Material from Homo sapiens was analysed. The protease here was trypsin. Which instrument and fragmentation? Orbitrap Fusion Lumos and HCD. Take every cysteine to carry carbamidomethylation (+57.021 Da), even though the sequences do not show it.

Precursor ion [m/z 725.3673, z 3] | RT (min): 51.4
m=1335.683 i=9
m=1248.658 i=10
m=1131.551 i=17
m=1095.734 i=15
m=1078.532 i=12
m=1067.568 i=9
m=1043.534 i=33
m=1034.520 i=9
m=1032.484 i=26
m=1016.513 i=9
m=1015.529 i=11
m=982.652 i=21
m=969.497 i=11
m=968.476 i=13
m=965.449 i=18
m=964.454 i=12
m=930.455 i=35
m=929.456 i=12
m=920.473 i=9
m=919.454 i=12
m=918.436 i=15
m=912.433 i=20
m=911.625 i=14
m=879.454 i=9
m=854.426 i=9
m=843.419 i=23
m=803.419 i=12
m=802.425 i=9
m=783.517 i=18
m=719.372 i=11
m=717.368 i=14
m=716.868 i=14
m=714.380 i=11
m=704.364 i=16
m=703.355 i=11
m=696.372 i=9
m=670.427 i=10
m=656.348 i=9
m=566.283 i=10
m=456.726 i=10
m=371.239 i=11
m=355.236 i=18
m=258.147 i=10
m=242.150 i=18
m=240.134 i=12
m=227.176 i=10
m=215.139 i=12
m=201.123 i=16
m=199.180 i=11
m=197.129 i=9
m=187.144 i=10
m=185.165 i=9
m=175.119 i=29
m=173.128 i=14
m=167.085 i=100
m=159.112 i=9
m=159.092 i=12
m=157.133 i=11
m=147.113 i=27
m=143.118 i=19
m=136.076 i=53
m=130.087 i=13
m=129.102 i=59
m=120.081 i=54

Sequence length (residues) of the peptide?
18 residues.

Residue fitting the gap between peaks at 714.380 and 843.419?
Gap of 129.039 observed, consistent with residue mass 129.043 for glutamate (E).

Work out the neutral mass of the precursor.
The m/z less the proton mass (1.00728), all multiplied by 3, is 2173.080 Da.

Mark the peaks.
y(1) +K at 147.113 | y(5) at 656.348 | y(6) +F at 803.419 | y(7) +D at 918.436 | y(8) +N at 1032.484 | y(9) +V at 1131.551 | y(9)^2 at 566.283 | b(6) at 714.380 | b(7) +E at 843.419 | b(8) +S at 930.455 | b(9) +I at 1043.534 | y(1)-H2O at 129.102 | y(1)-NH3 at 130.087 | b(6)-H2O at 696.372 | b(8)-H2O at 912.433 | b(8)-H2O^2 at 456.726 | a(3) at 371.239 | precursor-H2O^3 at 719.372 | F immonium at 120.081 | Y immonium at 136.076

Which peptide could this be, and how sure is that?
1) RLEDLSESIVNDFAYM(ox)KK - 0.90
Looks chimeric with: GAIILAKLSIVPVR, charge 2, m/z 725.48; its peaks: y(1) at 175.119 | b(3) at 242.150 | b(4) at 355.236 | y(6) at 670.427 | y(10) at 1095.734